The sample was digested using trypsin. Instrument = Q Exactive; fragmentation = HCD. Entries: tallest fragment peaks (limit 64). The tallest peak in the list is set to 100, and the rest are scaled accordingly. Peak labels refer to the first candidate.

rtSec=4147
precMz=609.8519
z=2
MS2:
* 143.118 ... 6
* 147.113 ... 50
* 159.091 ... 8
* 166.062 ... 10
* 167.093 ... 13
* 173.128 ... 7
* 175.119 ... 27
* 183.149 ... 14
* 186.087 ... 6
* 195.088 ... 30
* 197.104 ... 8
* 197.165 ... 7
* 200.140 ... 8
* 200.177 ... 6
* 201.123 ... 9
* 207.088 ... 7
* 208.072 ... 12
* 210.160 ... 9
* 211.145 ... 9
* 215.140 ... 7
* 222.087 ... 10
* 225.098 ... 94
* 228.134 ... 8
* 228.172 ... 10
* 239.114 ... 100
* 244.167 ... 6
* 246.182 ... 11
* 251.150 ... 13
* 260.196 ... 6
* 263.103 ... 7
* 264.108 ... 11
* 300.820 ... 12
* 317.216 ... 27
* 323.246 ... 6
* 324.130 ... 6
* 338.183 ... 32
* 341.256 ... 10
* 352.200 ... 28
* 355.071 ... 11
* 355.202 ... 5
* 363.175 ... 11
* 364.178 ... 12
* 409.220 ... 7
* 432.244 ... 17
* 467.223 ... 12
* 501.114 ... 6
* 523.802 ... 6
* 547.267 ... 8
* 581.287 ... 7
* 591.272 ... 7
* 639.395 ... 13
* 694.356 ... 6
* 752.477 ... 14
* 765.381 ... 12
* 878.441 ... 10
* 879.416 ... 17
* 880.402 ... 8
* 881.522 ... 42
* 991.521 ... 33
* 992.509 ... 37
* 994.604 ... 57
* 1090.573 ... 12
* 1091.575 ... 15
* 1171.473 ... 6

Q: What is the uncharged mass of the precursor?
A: Evaluating 2 × (m/z − 1.00728) gives 1217.689 Da.

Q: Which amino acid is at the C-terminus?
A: R = arginine.

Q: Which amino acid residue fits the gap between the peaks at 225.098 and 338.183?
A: Observed 113.085, residue mass 113.084, matched to leucine or isoleucine (L/I).

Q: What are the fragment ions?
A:
175.119 → y(1)+ +R
639.395 → y(5)+
752.477 → y(6)+ +I
881.522 → y(7)+ +E
994.604 → y(8)+ +L
225.098 → b(2)+ +SH
338.183 → b(3)+ +L
467.223 → b(4)+ +E
207.088 → b(2)-H2O+
197.104 → a(2)+
352.200 → int ITH

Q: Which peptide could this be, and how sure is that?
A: SHLEIITHLR
Estimated confidence: near certain, 99%